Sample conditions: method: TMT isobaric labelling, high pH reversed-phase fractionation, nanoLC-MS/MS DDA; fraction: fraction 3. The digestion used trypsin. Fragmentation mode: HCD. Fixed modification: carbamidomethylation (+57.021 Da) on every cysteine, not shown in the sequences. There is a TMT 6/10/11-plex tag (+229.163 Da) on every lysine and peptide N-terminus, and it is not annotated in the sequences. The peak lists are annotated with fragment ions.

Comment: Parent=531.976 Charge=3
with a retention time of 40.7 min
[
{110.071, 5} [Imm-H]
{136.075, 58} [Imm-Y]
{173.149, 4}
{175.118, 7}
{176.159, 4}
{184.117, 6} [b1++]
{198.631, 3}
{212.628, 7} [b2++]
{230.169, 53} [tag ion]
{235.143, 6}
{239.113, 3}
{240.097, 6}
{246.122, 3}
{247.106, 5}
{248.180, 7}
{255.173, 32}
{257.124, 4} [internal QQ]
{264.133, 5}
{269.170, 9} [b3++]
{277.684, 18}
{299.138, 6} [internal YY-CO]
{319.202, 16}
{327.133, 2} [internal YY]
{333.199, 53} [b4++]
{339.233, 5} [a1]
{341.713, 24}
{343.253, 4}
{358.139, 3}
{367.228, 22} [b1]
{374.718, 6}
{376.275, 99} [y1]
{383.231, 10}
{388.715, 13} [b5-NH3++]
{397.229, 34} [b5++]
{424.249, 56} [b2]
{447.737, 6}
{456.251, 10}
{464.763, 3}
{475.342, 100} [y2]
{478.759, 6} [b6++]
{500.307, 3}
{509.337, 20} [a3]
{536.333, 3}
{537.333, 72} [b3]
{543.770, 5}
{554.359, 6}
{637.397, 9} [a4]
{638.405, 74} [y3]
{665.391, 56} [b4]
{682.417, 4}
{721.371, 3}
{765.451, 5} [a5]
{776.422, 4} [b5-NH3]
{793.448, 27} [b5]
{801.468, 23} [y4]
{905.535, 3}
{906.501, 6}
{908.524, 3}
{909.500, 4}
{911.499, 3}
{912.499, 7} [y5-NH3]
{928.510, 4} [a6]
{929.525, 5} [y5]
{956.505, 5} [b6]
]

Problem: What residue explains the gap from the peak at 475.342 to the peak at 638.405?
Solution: The residue mass of tyrosine (Y) is 163.063, which matches the gap of 163.063.

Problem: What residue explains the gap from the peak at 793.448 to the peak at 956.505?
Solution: It works out to 163.057, which fits tyrosine (Y) (residue mass 163.063).

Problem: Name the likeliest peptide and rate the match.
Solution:
1) HGLQQYYVK: 0.99

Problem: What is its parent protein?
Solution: ATP-dependent RNA helicase DDX39A (DDX39A, O00148, Homo sapiens), residues 259 to 267; the same sequence is also encoded elsewhere (other genes: 3).

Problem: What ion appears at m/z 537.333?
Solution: m/z 537.333 is due to b3, that is, the first 3 residues (HGL), charge 1+.

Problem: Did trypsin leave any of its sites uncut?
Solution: None present.